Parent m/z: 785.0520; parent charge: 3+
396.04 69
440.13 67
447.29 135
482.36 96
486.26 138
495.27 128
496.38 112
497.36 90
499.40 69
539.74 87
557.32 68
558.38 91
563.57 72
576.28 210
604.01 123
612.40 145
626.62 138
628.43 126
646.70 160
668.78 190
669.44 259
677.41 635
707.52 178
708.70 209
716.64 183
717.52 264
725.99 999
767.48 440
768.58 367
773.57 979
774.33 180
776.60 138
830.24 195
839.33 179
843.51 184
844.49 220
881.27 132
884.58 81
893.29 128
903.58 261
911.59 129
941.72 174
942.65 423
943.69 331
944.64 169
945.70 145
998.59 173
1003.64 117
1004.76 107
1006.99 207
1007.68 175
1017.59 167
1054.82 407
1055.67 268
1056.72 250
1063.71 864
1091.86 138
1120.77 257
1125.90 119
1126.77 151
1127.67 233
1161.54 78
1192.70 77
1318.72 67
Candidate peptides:
#1 INLNLHQEDDGSNILTEYEK(+8.01) - 0.99
Modifications: a heavy SILAC label on K20; Calculated mass: 2352.1325 Da; Precursor mass error: +0.7 ppm; Bond coverage: 10 of 19; Protein: tRNA (guanine-N(7)-)-methyltransferase (trmB, A6QHT1); Neutral mass: 2352.134 Da
Fragment assignments:
396.04 69 y6^2
440.13 67 unknown
447.29 135 y3
482.36 96 unknown
486.26 138 unknown
495.27 128 unknown
496.38 112 unknown
497.36 90 unknown
499.40 69 unknown
539.74 87 unknown
557.32 68 unknown
558.38 91 y4-H2O
563.57 72 unknown
576.28 210 y4
604.01 123 unknown
612.40 145 unknown
626.62 138 unknown
628.43 126 unknown
646.70 160 unknown
668.78 190 b12^2
669.44 259 unknown
677.41 635 y5
707.52 178 unknown
708.70 209 unknown
716.64 183 unknown
717.52 264 unknown
725.99 999 b13^2
767.48 440 unknown
768.58 367 unknown
773.57 979 unknown
774.33 180 unknown
776.60 138 unknown
830.24 195 unknown
839.33 179 b15^2
843.51 184 unknown
844.49 220 unknown
881.27 132 unknown
884.58 81 unknown
893.29 128 unknown
903.58 261 y7
911.59 129 unknown
941.72 174 unknown
942.65 423 unknown
943.69 331 unknown
944.64 169 unknown
945.70 145 unknown
998.59 173 unknown
1003.64 117 unknown
1004.76 107 unknown
1006.99 207 y17^2
1007.68 175 unknown
1017.59 167 y8
1054.82 407 y18-H2O^2
1055.67 268 unknown
1056.72 250 unknown
1063.71 864 y18^2
1091.86 138 unknown
1120.77 257 y19^2
1125.90 119 unknown
1126.77 151 unknown
1127.67 233 unknown
1161.54 78 y10
1192.70 77 b10
1318.72 67 b12-H2O

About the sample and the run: Source organism: Staphylococcus aureus subsp. aureus str. Newman. Sample details: strain: Newman; material: cells; medium: chemically defined medium without methionine; treatment: methionine addition after methionine deprivation; dose: 10 mM methionine. Protease: trypsin. The fragment scans are low resolution (about ±0.5 m/z).